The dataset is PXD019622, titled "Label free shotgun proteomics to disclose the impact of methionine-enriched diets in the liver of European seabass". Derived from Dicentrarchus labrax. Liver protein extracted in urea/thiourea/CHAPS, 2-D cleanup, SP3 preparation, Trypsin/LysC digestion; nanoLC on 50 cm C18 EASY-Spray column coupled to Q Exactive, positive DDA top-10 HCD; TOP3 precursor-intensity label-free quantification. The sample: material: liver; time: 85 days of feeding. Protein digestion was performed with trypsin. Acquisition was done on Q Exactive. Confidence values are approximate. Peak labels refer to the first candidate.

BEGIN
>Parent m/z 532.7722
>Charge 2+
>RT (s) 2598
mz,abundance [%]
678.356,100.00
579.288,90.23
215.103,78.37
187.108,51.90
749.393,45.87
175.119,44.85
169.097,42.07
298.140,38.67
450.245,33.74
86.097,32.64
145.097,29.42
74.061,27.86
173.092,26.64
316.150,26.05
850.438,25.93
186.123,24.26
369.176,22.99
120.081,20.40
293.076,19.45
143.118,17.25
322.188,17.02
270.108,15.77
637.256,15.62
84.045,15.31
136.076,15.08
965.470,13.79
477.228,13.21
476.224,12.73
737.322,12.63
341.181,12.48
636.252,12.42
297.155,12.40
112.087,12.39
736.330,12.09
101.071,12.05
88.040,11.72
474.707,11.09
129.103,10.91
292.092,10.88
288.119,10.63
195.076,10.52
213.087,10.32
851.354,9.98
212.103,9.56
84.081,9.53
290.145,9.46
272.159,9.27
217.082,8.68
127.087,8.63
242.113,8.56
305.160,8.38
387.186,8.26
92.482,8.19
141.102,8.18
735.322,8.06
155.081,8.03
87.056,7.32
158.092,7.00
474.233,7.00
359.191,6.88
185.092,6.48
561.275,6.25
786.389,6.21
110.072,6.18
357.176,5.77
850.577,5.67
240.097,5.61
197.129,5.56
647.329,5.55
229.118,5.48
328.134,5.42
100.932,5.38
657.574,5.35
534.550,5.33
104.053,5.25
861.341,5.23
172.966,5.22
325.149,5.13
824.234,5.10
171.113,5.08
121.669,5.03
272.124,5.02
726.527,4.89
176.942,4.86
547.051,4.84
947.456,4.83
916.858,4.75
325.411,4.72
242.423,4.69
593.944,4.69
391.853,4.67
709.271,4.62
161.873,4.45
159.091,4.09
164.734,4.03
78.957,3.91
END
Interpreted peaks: 175.119 y1+ +R | 322.188 y2+ +F | 450.245 y3+ +Q | 579.288 y4+ +E | 290.145 y4++ | 678.356 y5+ +V | 749.393 y6+ +A | 850.438 y7+ +T | 965.470 y8+ +D | 215.103 b2+ +VD | 316.150 b3+ +T | 387.186 b4+ +A | 158.092 y1-NH3+ | 305.160 y2-NH3+ | 561.275 y4-H2O+ | 947.456 y8-H2O+ | 474.233 y8-H2O++ | 298.140 b3-H2O+ | 369.176 b4-H2O+ | 187.108 a2+ | 359.191 a4+ | 143.118 AV-CO internal | 145.097 TA-CO internal | 155.081 TA-H2O internal | 171.113 AV internal | 173.092 TA internal | 217.082 DT internal | 229.118 VE internal | 270.108 DTA-H2O internal | 272.159 TAV internal | 288.119 DTA internal | 357.176 VEQ internal | 74.061 T immonium | 84.045 E-H2O immonium | 88.040 D immonium | 101.071 Q immonium | 112.087 R-NH3 immonium | 120.081 F immonium
Rank 1: VDTAVEQFR, probability 99%
Mods: none
Elemental formula: C46H73N13O16
Precursor error: +0.0 ppm
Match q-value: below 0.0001